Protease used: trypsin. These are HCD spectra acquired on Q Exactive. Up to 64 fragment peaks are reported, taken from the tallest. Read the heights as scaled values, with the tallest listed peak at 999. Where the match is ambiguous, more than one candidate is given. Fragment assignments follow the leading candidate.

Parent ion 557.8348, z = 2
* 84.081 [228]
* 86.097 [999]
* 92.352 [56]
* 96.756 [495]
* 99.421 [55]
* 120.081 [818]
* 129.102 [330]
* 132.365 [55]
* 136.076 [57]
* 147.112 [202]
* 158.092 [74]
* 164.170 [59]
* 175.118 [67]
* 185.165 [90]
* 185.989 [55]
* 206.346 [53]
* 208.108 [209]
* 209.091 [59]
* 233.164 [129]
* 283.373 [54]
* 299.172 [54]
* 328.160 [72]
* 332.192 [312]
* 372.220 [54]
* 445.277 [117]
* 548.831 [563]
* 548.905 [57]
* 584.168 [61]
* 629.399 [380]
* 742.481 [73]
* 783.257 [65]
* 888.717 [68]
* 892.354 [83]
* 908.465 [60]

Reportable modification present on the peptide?
No modification to report.

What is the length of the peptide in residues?
Residues: 11.

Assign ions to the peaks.
y_1 +K (147.11), y_4 +GGA (332.19), y_5 +L (445.28), y_7 +AI (629.40), y_8 +L (742.48), y_1-H2O (129.10), b_2-H2O (208.11), b_2-NH3 (209.09), precursor-H2O++ (548.83), internal LGGA (299.17), immonium K-NH3 (84.08), immonium L/I (86.10), immonium F (120.08)

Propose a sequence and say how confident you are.
QPFLAILGGAK [high]

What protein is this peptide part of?
Phosphoglycerate kinase (TRIADDRAFT_63295, B3RX85, Trichoplax adhaerens), residues 203 to 213.